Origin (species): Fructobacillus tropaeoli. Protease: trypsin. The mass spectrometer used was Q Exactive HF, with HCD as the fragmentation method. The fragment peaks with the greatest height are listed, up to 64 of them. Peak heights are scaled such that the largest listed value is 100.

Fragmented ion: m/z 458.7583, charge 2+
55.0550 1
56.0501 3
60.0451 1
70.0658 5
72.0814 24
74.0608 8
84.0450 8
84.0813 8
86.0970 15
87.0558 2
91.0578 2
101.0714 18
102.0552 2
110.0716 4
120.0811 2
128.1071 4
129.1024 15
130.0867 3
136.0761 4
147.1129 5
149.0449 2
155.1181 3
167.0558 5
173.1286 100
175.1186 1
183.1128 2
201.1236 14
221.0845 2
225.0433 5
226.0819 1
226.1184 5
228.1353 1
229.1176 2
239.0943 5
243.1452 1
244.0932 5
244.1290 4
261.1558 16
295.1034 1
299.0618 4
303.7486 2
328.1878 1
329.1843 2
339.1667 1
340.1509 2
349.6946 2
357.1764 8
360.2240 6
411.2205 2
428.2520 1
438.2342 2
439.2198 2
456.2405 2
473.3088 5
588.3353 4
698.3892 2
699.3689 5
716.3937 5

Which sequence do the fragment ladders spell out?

The precursor ion (m/z 458.7583, charge 2+) has a neutral mass of 915.502 Da.

Start at 19.018 (water plus a proton) and follow the y series from the C-terminus:
y1 147.1129: +128.0951 = K
y2 261.1558: +114.0429 = N
y3 360.2240: +99.0682 = V
y4 473.3088: +113.0848 = L/I
y5 588.3353: +115.0265 = D
y6 716.3937: +128.0584 = Q
Delta mass, final y ion to intact peptide (MH+): 200.12 = a gap, perhaps L/I + S, or T + V

b series (read from the N-terminus; start 1.007, a proton):
b2 201.1236: +200.1163 = a gap, perhaps L/I + S, or T + V
b3 329.1843: +128.0607 = Q

So far the sequence reads [200.1163]QDLVNK, with masses in place of the unread parts. Leu and Ile weigh the same, so both are written L.

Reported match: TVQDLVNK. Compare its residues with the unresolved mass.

TV accounts for the 200.1163 gap (calc. 200.116).
Its calculated mass is 915.503 Da, and the precursor gives 915.502.

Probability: 99%
Labelled peaks:
ion	m/z
a2	173.13
Imm-V	72.08
Imm-Q	101.07
y2	261.16
Imm-L/I	86.10
y1-H2O	129.10
b2	201.12
a1	74.06
int QDL	357.18
Imm-Q-NH3	84.05
Imm-K-NH3	84.08
y3	360.22
int QD	244.09
y1	147.11
y6	716.39
y6-NH3	699.37
y4	473.31
y5	588.34
y2-NH3	244.13
y1-NH3	130.09
y6-H2O	698.39
int DL	229.12
b2-H2O	183.11
b3	329.18
y6-H2O²⁺	349.69
Imm-N	87.06
y2-H2O	243.15
int DLV	328.19
int VQ	228.14